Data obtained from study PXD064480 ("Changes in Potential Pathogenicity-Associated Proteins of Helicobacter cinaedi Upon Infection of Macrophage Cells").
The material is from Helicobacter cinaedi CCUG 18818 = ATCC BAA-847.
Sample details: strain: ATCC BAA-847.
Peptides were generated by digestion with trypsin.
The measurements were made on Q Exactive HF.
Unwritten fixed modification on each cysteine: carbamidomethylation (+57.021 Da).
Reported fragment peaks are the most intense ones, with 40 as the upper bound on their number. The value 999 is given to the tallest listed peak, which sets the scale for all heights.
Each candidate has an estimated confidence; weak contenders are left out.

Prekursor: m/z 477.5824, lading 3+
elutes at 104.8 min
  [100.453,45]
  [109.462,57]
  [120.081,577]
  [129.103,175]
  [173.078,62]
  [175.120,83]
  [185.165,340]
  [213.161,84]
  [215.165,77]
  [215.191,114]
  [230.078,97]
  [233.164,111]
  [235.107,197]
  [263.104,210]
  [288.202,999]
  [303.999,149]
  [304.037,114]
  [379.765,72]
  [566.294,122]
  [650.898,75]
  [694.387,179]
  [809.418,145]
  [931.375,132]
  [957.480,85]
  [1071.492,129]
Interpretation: VLFDFDKYDIR (prob. 99%)
Mods: none
Calculated monoisotopic mass: 1429.7242 Da
Error: +0.8 ppm
Share of listed intensity explained: 69%
Bonds covered: 7 of 10
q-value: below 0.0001
Source protein: Peptidoglycan-associated lipoprotein (HCBAA847_1320, A0AAI8MMZ9)
Observed mass: 1429.725 Da
Residues the ladder does not order: V1-L2, D4-F5, Y8-D9
Fragment ions:
  [100.453,45] = none
  [109.462,57] = none
  [120.081,577] = immonium F
  [129.103,175] = none
  [173.078,62] = none
  [175.120,83] = y1
  [185.165,340] = a2
  [213.161,84] = b2
  [215.165,77] = none
  [215.191,114] = none
  [230.078,97] = none
  [233.164,111] = none
  [235.107,197] = internal FD-CO
  [263.104,210] = internal FD
  [288.202,999] = y2
  [303.999,149] = none
  [304.037,114] = none
  [379.765,72] = none
  [566.294,122] = y4
  [650.898,75] = none
  [694.387,179] = y5
  [809.418,145] = y6
  [931.375,132] = none
  [957.480,85] = none
  [1071.492,129] = y8